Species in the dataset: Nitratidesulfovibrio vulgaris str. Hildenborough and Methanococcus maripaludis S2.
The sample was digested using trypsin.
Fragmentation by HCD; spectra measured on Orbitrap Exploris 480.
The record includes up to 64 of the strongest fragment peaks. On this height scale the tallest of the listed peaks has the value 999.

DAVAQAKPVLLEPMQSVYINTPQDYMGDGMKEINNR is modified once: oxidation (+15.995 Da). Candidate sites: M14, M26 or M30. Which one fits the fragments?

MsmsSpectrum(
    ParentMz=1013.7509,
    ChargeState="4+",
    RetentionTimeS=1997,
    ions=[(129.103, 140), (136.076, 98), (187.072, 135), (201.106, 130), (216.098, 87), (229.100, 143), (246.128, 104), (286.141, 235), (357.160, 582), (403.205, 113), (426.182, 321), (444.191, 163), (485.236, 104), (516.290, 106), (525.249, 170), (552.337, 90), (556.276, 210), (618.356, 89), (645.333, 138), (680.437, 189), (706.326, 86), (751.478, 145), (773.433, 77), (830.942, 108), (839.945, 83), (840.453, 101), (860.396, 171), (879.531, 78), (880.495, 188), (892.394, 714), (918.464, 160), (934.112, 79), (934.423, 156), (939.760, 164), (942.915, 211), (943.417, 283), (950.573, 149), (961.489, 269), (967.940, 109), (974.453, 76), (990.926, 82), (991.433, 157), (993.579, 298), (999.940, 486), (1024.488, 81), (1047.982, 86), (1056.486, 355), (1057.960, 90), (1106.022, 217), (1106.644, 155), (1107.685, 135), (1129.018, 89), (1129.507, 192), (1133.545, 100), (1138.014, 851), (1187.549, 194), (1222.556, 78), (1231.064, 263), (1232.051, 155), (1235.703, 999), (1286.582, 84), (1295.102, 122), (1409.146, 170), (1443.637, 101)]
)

Site = M26; peptide = DAVAQAKPVLLEPMQSVYINTPQDYM(+15.99)GDGMKEINNR. There is a fit between y8 at 961.489 and y10 at 1133.545 and M26, and none between y8 at 961.489 and y10 at 1133.545 and M30. The site that agrees with y15^2 at 892.394, y17^2 at 999.940 and y19^2 at 1138.014 is M26 and not M14.

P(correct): 0.99
Labelled peaks: y3 403.205; y4 516.290; y5 645.333; y6 773.433; y8 961.489; y10 1133.545; y12 1443.637; y15^2 892.394; y16^2 942.915; y17^2 999.940; y18^2 1056.486; y19^2 1138.014; y20^2 1187.549; y21^2 1231.064; y22^2 1295.102; y24^2 1409.146; y24^3 939.760; b2 187.072; b3 286.141; b5 485.236; b6 556.276; b9 880.495; b10 993.579; b11 1106.644; b12 1235.703; b12^2 618.356; b16^2 839.945; y15-CH4SO^2 860.396; y17-CH4SO^2 967.940; y17-H2O^2 990.926; y17-NH3^2 991.433; y18-CH4SO^2 1024.488; y18-NH3^2 1047.982; y19-CH4SO^2 1106.022; y19-H2O^2 1129.018; y19-NH3^2 1129.507; y21-NH3^2 1222.556; y22-NH3^2 1286.582; b16-H2O^2 830.942; internal-PM-CO 201.106; internal-QS 216.098; internal-PM 229.100; internal-PMQ 357.160; internal-PMQS 444.191; internal-PMQSVY 706.326; immonium Y 136.076; b16^2 isotope 840.453; y16^2 isotope 943.417